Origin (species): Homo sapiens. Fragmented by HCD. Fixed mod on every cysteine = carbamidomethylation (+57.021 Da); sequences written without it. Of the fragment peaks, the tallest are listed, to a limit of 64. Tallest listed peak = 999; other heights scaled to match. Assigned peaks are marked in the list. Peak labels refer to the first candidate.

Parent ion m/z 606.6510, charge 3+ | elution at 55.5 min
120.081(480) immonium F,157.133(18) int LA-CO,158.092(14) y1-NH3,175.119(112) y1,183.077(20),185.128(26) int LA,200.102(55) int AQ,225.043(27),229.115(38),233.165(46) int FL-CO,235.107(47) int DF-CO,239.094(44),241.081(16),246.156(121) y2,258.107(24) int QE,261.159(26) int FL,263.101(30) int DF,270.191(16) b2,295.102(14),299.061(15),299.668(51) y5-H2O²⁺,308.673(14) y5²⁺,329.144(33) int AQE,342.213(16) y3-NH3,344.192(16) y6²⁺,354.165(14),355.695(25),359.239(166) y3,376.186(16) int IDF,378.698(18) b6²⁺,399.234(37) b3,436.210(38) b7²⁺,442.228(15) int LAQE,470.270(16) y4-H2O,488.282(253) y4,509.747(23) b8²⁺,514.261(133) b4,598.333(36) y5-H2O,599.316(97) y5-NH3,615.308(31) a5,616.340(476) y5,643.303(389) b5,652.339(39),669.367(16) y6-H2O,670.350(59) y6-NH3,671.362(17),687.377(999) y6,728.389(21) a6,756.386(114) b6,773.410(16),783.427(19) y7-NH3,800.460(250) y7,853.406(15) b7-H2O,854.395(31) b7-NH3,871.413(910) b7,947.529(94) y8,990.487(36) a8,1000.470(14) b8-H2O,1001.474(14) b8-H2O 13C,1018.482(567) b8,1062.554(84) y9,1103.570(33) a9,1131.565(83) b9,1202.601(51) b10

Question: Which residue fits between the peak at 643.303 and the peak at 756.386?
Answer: It works out to 113.083, which fits leucine or isoleucine (L/I) (residue mass 113.084).

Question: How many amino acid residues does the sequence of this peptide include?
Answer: 15 residues.

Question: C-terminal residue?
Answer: The residue is arginine (R).

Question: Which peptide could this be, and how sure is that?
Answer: RLEDEIDFLAQELAR
Conf.: 99%
Other candidates: none close

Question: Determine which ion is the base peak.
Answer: The ion at m/z 687.377 is y6, corresponding to the last 6 residues (AQELAR), charge 1+.

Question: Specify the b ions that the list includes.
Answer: b2, b3, b4, b5, b6, b7, b8, b9 and b10.

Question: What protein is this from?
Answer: Neural proliferation differentiation and control protein 1 (NPDC1, Q9NQX5), residues 94 to 108.